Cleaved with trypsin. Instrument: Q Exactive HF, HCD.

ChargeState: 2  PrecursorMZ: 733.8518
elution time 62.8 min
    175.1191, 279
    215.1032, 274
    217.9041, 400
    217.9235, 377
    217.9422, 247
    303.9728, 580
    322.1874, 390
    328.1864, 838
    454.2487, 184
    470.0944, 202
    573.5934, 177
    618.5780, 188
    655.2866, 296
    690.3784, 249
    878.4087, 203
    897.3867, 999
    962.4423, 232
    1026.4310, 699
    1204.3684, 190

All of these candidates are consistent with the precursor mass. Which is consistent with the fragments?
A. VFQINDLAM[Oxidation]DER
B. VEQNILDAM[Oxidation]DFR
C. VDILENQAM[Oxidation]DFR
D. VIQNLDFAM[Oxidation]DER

Candidate C. b and y ions matched to peaks: 1 for A, 3 for B, 7 for C and 1 for D.

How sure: 99%
Annotated peaks:
y1 +R	175.1191
y2 +F	322.1874
y5 +AM[Oxidation]D	655.2866
y7 +NQ	897.3867
y8 +E	1026.4310
b2 +VD	215.1032
b3 +I	328.1864